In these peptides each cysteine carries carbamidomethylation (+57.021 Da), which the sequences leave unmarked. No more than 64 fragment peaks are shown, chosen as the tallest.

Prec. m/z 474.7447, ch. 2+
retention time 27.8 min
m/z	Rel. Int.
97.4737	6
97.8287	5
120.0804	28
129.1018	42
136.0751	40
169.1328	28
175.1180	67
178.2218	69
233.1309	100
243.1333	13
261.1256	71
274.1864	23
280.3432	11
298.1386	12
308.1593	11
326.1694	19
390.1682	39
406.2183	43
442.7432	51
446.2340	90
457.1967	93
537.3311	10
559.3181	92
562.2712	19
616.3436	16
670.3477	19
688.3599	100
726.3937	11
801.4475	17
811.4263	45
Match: M(+15.99)LEIGVDR (high)
Modified residues: oxidation on M1 | Molecular formula: C39H69N11O14S | Calculated monoisotopic mass: 947.4746 Da | Explained intensity: 57% | Bond coverage: 5 of 7 | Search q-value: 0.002 | Stretches of unproven order: G5-D7
Labelled peaks:
m/z 175.1180: y1
m/z 233.1309: a2
m/z 243.1333: LE internal
m/z 261.1256: b2
m/z 326.1694: b3-CH4SO
m/z 390.1682: b3
m/z 442.7432: precursor-CH4SO^2+
m/z 446.2340: y4
m/z 559.3181: y5
m/z 670.3477: y6-H2O
m/z 688.3599: y6
m/z 801.4475: y7

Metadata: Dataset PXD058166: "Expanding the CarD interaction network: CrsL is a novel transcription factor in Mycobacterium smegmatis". Taxonomy: Mycolicibacterium smegmatis. Experimental condition: material: cells; genotype: ApeB-FLAG; treatment: anhydrotetracycline induction; dose: 10 ng/mL anhydrotetracycline; time: stationary phase (24 h); medium: Middlebrook 7H9 with 0.2% glycerol and 0.05% Tween 80; extract: anti-FLAG immunoprecipitation eluate. Proteins were cut into peptides with trypsin. Which instrument and fragmentation? Orbitrap Fusion Lumos and HCD.